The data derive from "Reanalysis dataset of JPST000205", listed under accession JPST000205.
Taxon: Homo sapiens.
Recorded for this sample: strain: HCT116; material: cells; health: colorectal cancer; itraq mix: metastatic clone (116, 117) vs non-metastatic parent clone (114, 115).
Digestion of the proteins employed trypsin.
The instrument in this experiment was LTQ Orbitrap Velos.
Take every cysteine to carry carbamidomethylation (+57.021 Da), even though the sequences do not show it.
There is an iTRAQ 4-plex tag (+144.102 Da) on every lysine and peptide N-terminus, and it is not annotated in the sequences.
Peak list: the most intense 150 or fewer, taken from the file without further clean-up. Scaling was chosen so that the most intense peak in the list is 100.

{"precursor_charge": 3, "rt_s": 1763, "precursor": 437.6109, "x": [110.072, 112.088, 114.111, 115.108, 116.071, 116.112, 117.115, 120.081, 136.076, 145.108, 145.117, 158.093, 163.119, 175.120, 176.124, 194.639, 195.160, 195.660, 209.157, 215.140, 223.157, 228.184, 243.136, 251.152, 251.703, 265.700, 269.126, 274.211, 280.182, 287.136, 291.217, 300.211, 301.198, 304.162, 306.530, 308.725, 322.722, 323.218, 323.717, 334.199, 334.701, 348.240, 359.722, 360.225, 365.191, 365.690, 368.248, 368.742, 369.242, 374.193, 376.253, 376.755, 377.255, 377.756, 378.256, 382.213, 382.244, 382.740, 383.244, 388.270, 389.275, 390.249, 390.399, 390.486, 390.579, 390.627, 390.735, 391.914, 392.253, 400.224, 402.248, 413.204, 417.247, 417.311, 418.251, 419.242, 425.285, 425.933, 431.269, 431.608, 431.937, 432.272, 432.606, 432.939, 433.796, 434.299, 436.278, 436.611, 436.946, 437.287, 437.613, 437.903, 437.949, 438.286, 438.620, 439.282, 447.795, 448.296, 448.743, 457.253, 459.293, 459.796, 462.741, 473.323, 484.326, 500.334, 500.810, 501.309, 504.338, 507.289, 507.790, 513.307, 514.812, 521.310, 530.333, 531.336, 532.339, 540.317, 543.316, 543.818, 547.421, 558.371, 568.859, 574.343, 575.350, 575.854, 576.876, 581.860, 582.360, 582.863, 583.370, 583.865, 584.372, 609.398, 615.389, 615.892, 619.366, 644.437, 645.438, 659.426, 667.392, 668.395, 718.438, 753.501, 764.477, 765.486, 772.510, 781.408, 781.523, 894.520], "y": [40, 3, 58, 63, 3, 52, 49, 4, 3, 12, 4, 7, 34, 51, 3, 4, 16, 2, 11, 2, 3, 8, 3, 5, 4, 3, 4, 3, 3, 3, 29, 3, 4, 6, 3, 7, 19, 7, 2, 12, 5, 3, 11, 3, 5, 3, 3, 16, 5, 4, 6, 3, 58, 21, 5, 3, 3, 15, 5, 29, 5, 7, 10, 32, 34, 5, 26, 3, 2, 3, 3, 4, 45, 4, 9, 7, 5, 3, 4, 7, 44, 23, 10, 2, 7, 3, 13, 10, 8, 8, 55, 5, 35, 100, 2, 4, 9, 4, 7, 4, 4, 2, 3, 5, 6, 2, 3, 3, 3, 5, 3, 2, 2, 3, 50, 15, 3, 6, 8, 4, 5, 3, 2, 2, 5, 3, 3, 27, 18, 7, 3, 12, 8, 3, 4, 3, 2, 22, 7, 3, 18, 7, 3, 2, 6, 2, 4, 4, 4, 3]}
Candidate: KLNHLLER
Confidence: 99%
Modifications: only the fixed ones | Elemental formula: C53[13C]6H103N17[15N]2O14 | Precursor mass error: +2.7 ppm | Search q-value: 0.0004 | Source protein: GPI-anchor transamidase component GPAA1 (GPAA1, O43292) | Taxon: Homo sapiens
Fragment ions: 115.108 is tag reporter; 114.111 is tag reporter; 437.613 is p+++; 116.112 is tag reporter; 175.120 is y1; 530.333 is y4; 117.115 is tag reporter; 417.247 is y3; 431.937 is p-NH3+++; 110.072 is imm. H; 437.949 is p+++ M+1; 432.272 is p-NH3+++ M+1; 644.437 is b3; 322.722 is b3++; 667.392 is y5; 531.336 is y4 M+1; 382.740 is b4-NH3++; 334.199 is y5++; 209.157 is b1++; 432.606 is p-NH3+++ M+2; 418.251 is y3 M+1; 447.795 is b5++; 668.395 is y5 M+1; 645.438 is b3 M+1; 431.608 is p-H2O+++; 158.093 is y1-NH3; 304.162 is y2; 764.477 is b4-NH3; 334.701 is y5++ M+1; 383.244 is b4-NH3++ M+1; 417.311 is b1; 448.296 is b5++ M+1; 439.282 is b5-NH3++; 287.136 is y2-NH3; 176.124 is y1 M+1; 112.088 is imm. R-NH3; 382.244 is b4-H2O++; 400.224 is y3-NH3; 382.213 is y6-H2O++; 532.339 is y4 M+2; 894.520 is y7; 265.700 is b2++; 504.338 is b6++; 513.307 is y4-NH3; 432.939 is p-NH3+++ M+3; 568.859 is b7++; 765.486 is b4-NH3 M+1